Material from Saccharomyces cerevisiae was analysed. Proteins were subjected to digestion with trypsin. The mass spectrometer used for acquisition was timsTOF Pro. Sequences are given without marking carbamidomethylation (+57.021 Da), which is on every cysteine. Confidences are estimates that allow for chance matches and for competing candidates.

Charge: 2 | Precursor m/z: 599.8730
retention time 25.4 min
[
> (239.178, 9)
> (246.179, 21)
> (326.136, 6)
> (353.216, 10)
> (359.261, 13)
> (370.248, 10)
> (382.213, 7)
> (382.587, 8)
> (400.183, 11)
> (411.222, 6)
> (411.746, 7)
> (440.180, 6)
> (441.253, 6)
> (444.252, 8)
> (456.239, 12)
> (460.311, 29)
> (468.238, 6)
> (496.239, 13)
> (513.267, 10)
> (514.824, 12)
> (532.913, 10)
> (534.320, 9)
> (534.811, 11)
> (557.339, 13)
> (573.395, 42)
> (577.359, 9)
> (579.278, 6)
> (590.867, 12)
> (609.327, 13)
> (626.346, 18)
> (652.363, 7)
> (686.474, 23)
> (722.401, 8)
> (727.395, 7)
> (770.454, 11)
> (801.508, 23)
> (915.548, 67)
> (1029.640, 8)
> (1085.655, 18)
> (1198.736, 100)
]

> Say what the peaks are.
246.18: y2, 359.26: y3, 460.31: y4, 573.40: y5, 686.47: y6, 801.51: y7, 915.55: y8, 514.82: y9(2+), 1085.66: y10, 513.27: b5, 626.35: b6, 534.32: y10-H2O(2+), 534.81: y10-NH3(2+), 496.24: b5-NH3, 609.33: b6-NH3, 722.40: b7-NH3, 590.87: precursor-H2O(2+), 1198.74: precursor, 400.18: internal GIND

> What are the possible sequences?
LGINDILTIVK
Chance of being right: 0.99
Lower-ranked matches: -

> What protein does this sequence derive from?
Chromatin modification-related protein EAF5 (EAF5, P39995), residues 75 to 85.

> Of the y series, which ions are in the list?
y2, y3, y4, y5, y6, y7, y8, y9 and y10.

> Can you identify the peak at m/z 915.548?
The peak at m/z 915.548 is assigned to y8, which represents the last 8 residues (NDILTIVK), charge 1+.